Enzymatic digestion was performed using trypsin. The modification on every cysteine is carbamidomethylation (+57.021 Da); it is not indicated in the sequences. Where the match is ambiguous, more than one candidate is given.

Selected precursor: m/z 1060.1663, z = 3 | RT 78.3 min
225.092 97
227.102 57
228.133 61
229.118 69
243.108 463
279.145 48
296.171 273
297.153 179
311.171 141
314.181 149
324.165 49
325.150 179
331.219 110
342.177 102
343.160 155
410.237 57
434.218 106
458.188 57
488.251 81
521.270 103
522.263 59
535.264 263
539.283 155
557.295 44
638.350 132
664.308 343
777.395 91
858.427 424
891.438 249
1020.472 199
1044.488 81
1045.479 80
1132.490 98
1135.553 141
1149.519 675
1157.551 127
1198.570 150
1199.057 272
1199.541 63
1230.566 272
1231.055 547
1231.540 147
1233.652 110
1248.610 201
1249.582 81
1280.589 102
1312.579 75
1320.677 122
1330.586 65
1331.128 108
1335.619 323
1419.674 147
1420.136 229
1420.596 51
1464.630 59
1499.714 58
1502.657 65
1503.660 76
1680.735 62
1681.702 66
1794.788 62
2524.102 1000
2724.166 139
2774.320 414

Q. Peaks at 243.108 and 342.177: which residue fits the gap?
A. The interval measures 99.069 and matches valine (V), residue mass 99.068.

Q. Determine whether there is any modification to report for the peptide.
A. Yes, it carries oxidation on M11.

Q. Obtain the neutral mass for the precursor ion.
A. Mass (neutral) 3177.477 Da, computed as (m/z − 1.00728) × 3.

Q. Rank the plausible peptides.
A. ANGVPLFSSHM[+15.9949]IDLSEESVEENIETCVR
ID confidence: 99%

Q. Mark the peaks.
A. y3 (434.218); y4 (535.264); y5 (664.308); y6 (777.395); y7 (891.438); y8 (1020.472); y9 (1149.519); y11 (1335.619); y14 (1680.735); b3 (243.108); b4 (342.177); b11 (1157.551); y9-NH3 (1132.490); y10-H2O (1230.566); b4-H2O (324.165); b4-NH3 (325.150); b23-NH3++ (1249.582); a4 (314.181)

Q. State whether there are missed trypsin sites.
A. No.

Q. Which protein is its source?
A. Fructose-bisphosphate aldolase (SMACR_08213, A0A8S8ZDL3), residues 135 to 162.

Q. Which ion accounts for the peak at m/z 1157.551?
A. m/z 1157.551 corresponds to b11, i.e. the first 11 residues (ANGVPLFSSHM), charge 1+.